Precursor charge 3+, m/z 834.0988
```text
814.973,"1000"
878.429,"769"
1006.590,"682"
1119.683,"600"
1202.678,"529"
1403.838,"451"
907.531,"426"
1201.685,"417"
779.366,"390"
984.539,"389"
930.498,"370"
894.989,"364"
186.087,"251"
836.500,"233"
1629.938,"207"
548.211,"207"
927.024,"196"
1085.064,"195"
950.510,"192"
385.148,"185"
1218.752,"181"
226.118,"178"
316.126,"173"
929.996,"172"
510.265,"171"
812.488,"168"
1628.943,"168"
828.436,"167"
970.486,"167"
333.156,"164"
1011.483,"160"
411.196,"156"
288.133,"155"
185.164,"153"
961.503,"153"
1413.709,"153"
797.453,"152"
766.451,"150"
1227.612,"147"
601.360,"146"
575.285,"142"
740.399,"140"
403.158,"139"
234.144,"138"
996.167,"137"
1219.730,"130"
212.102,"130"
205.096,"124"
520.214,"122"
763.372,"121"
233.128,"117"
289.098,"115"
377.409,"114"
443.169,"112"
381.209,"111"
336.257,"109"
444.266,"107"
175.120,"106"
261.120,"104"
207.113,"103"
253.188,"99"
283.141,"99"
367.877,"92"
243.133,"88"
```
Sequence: QGFSYQC(+57.02)PQGQVIVAVRSIFSK as its M+1 isotope
Confidence in the match: 0.90
Elemental formula: C112H175N31O32S
From protein: Dermatopontin (DPT, Q07507)
Taxon: Homo sapiens
Residues whose order the peaks leave open: Q1-G2, S4-Q6, G10-Q11, V16-I19, S21-K22
Annotated peaks:
- 186.09: b2
- 234.14: y2
- 283.14: int. PQG
- 316.13: b3-NH3
- 333.16: b3
- 381.21: y3
- 403.16: b4-NH3
- 411.20: int. PQGQ
- 443.17: int. C(+57.02)PQG
- 510.27: int. PQGQV
- 601.36: y11-NH3(2+)
- 766.45: y14(2+)
- 814.97: y15(2+)
- 836.50: y7
- 894.99: y16(2+)
- 907.53: y8
- 950.51: y17-NH3(2+)
- 1006.59: y9
- 1119.68: y10
- 1218.75: y11
- 1403.84: y13
- 1628.94: y15
- 1629.94: y15 13C

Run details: organism=Homo sapiens. Recorded for this sample: material: urine; method: MStern blot, Q Exactive, 75 min gradient, DDA. Proteins were subjected to digestion with trypsin. Fragmented using HCD.